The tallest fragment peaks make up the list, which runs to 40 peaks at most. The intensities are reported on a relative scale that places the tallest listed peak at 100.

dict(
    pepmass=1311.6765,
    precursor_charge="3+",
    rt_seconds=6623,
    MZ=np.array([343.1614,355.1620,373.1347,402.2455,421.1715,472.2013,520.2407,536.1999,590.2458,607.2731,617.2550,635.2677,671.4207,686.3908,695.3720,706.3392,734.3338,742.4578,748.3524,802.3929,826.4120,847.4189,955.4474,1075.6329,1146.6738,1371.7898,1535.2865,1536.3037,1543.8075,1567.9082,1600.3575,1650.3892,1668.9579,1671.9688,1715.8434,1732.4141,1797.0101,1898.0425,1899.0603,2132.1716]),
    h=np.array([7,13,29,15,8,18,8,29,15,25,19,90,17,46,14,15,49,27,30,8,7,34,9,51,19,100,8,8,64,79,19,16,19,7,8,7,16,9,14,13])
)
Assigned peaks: b4 at 343.16; PAAD internal at 355.16; DGAE internal at 373.13; y3 at 402.25; GAEY internal at 421.17; b5 at 472.20; a6 at 607.27; b6-18 at 617.26; b6 at 635.27; y6 at 671.42; y14^2+ at 686.39; a7 at 706.34; b7 at 734.33; y7 at 742.46; b8 at 847.42; y10 at 1075.63; y11 at 1146.67; y14 at 1371.79; y31-17^2+ at 1535.29; y31^2+ at 1543.81; y16 at 1567.91; y32^2+ at 1600.36; y17 at 1668.96; y19 at 1797.01; y20 at 1898.04; y20 13C at 1899.06; y22 at 2132.17
Peptide call: VDGAEYVLPAADVLQMESFTGATPVPGAAPHVAGLVQVR
How sure: high
Modifications: none
Matched intensity: 83%
Backbone bonds with an ion: 16 of 38
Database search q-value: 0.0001
Protein's organism: Myxococcus xanthus
Neutral mass: 3932.008 Da
Order not shown by the fragments: V1-A4, P9-E17, S18-F19, G21-A22, P24-V25, P26-A28, P30-V32, G34-V36, Q37-R39

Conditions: Species of origin: Myxococcus xanthus DK 1622. Sample conditions: strain: DK1622 derivative. The enzyme used for digestion was trypsin. MS instrument: Q Exactive.